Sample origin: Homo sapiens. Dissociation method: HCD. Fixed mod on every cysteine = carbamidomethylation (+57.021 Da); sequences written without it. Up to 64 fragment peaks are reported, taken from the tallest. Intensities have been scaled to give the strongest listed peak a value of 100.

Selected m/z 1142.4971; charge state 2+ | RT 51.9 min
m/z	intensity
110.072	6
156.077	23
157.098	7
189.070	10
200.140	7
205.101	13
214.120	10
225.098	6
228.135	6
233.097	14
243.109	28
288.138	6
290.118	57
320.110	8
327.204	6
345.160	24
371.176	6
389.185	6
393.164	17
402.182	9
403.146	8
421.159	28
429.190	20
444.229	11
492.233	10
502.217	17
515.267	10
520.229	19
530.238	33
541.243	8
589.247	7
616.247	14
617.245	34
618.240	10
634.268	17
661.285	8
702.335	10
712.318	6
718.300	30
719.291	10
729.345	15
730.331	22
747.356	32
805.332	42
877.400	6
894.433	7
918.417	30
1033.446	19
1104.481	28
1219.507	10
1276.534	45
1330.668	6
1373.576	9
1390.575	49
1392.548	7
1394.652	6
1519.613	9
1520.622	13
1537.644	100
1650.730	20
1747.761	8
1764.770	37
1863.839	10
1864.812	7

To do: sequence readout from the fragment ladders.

The precursor ion (m/z 1142.4971, charge 2+) has a neutral mass of 2282.980 Da.

y-ion series, C-terminus onward, starting at 19.018 (water plus a proton):
y1 156.077: +137.059 = H
y2 243.109: +87.032 = S
y3 429.190: +186.081 = W
y4 530.238: +101.048 = T
y5 661.285: +131.047 = M
y6 718.300: +57.015 = G
y7 805.332: +87.032 = S
y8 918.417: +113.085 = L/I
y9 1033.446: +115.029 = D
y10 1104.481: +71.035 = A
y11 1219.507: +115.026 = D
y12 1276.534: +57.027 = G
y13 1390.575: +114.041 = N
y14 1537.644: +147.069 = F
y15 1650.730: +113.086 = L/I
y16 1764.770: +114.040 = N
y17 1863.839: +99.069 = V
Step from the final y ion to the whole peptide (MH+): 420.15 = an open gap

Series: b; read from: N-terminus; start: a proton (1.007):
b2 233.097: +232.090 = a gap that may be M + T (this step gives no order)
b3 290.118: +57.021 = G
b4 421.159: +131.041 = M
b5 520.229: +99.070 = V
b6 634.268: +114.039 = N
b7 747.356: +113.088 = L/I
b8 894.433: +147.077 = F

Partial sequence: [gap 232.090]GMVNLFNGDADLSGMTWSH. L is written for L/I.

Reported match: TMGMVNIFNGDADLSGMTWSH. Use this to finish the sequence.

232.090 = TM (calculated 232.088)
Whole peptide: calculated 2282.976 Da, measured 2282.980.

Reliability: very high
Peak identities: 110.072 [H immonium], 156.077 [y1], 189.070 [internal MG], 200.140 [internal NI-CO], 205.101 [a2], 214.120 [internal VN], 225.098 [y2-H2O], 228.135 [internal NI], 233.097 [b2], 243.109 [y2], 288.138 [internal TW], 290.118 [b3], 320.110 [internal MGM], 327.204 [internal VNI], 345.160 [internal MVN], 389.185 [internal LSGM], 393.164 [a4], 402.182 [internal GMVN], 403.146 [b4-H2O], 421.159 [b4], 429.190 [y3], 492.233 [a5], 502.217 [b5-H2O], 520.229 [b5], 530.238 [y4], 617.245 [b6-NH3], 634.268 [b6], 661.285 [y5], 718.300 [y6], 729.345 [b7-H2O], 730.331 [b7-NH3], 747.356 [b7], 805.332 [y7], 877.400 [b8-NH3], 894.433 [b8], 918.417 [y8], 1033.446 [y9], 1104.481 [y10], 1219.507 [y11], 1276.534 [y12], 1390.575 [y13], 1520.622 [y14-NH3], 1537.644 [y14], 1650.730 [y15], 1764.770 [y16], 1863.839 [y17]